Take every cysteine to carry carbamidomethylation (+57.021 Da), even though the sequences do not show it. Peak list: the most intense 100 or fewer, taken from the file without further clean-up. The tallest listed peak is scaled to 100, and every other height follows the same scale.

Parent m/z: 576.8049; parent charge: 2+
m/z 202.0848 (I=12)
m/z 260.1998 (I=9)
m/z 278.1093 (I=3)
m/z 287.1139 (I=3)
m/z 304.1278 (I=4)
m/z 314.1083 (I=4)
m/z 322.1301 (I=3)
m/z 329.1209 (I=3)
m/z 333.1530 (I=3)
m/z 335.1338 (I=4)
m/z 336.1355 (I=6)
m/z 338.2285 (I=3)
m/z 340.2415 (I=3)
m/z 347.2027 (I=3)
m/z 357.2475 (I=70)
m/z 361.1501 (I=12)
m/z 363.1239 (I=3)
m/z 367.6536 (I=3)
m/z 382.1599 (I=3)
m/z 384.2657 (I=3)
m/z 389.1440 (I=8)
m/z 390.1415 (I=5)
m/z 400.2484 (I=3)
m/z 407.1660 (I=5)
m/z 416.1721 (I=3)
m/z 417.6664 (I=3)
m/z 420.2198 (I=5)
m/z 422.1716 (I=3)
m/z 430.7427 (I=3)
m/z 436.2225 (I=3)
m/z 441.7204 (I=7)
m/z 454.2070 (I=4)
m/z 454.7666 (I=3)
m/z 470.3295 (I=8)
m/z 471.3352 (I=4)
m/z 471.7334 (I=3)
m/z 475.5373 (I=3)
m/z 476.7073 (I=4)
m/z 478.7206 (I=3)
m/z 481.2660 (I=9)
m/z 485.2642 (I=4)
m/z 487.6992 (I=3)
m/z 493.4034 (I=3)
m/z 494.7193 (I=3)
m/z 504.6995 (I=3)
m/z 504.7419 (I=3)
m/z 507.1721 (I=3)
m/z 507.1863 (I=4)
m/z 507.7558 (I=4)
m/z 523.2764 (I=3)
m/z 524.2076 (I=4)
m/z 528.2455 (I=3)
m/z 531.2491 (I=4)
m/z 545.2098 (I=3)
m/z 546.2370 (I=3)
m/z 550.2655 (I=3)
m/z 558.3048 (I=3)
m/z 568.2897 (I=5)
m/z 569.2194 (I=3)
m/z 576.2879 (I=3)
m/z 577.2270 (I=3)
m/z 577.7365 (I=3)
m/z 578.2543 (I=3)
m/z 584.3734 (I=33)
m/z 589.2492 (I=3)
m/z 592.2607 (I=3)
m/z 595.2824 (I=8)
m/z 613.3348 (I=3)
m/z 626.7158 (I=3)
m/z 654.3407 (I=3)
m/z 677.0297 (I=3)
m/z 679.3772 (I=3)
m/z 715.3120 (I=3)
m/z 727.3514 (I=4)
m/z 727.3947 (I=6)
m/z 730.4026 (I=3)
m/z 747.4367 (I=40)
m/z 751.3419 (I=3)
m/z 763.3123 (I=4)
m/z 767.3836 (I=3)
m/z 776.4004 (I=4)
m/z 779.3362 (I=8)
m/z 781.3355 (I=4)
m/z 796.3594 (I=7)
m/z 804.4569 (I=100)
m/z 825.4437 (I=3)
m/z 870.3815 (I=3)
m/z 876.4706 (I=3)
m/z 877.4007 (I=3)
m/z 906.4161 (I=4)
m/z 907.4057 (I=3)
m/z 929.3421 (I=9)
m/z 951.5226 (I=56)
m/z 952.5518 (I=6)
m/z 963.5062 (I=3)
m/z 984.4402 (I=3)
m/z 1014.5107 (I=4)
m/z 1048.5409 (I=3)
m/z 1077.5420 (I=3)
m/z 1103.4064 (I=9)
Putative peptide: SNFGYNIPLK
Probability correct: 0.99
Modifications: none
Mass error: -2.0 ppm
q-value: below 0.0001
Organism: Bos taurus
Measured neutral mass: 1151.595 Da
Identified fragments: {"202.08": "b2", "335.13": "GYN internal", "357.25": "y3", "389.14": "b4-NH3", "470.33": "y4", "471.34": "y4 M+1", "568.29": "precursor-NH3 2+", "584.37": "y5", "730.40": "y6-NH3", "747.44": "y6", "779.34": "b7-NH3", "796.36": "b7", "804.46": "y7", "951.52": "y8", "1048.54": "y9-NH3"}

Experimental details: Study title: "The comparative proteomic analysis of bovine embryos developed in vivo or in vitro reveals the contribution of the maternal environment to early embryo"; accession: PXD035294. The sample was obtained from Bos taurus. The study compares the proteome of bovine embryos developed in vivo (recovered from superovulated, inseminated donors) with embryos produced in vitro, to assess the maternal contribution to early development. Pools of 4 grade-1 embryos at five stages (4-6 cell, 8-12 cell, morula, compact morula, blastocyst) were analysed by label-free quantitative nanoLC-MS/MS, with 3-4 pools per origin and stage. Protein digestion was performed with trypsin. For these measurements the instrument was timsTOF.